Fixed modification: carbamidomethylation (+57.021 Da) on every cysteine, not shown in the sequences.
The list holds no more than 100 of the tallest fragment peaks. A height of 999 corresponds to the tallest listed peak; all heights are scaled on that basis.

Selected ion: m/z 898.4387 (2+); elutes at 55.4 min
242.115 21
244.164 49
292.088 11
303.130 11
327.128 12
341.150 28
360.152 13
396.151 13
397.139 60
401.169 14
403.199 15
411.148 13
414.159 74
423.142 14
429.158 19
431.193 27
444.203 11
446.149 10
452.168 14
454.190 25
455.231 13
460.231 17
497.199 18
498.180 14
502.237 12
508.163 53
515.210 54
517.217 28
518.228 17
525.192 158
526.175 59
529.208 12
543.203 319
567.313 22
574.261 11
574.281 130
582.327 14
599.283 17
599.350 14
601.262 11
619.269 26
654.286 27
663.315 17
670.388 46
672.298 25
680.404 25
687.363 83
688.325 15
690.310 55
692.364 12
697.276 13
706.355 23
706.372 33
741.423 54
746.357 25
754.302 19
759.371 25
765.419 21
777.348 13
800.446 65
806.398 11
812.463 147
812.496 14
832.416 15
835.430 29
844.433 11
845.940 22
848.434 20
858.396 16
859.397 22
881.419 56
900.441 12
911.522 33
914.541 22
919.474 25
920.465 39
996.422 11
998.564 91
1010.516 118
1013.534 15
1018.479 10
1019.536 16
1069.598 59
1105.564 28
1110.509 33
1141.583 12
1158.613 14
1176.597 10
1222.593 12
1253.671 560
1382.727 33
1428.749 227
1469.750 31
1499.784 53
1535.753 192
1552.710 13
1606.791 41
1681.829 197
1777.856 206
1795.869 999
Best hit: NPDSEPGGELLLGGTDPK
Confidence in the match: almost certain
Molecular formula: C76H122N20O30 | Explained intensity: 55% | Backbone bonds with an ion: 11 of 17 | Neutral mass: 1794.863 Da | Stretches of unproven order: P2-D3, P6-G7, E9-L10, T15-D16, P17-K18
Peak identities: 244.164 (y(2)), 327.128 (b(3)), 396.151 (b(4)-18), 397.139 (b(4)-17), 414.159 (b(4)), 429.158 (PDSE internal), 460.231 (y(4)), 515.210 (a(5)), 525.192 (b(5)-18), 526.175 (b(5)-17), 543.203 (b(5)), 567.313 (PGGELL internal), 574.281 (y(6)), 687.363 (y(7)), 697.276 (b(7)), 754.302 (b(8)), 800.446 (y(8)), 832.416 (y(17)-18^2+), 996.422 (b(10)), 1222.593 (b(12)), 1253.671 (y(13)), 1382.727 (y(14)), 1469.750 (y(15)), 1552.710 (b(16)), 1681.829 (y(17)), 1795.869 (precursor)

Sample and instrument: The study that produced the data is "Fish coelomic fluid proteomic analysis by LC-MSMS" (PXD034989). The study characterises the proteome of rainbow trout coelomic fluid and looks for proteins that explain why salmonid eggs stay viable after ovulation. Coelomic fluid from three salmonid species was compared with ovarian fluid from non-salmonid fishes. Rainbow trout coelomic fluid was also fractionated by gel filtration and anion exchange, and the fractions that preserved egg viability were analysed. Proteolysis: trypsin. Acquisition was done on timsTOF Pro.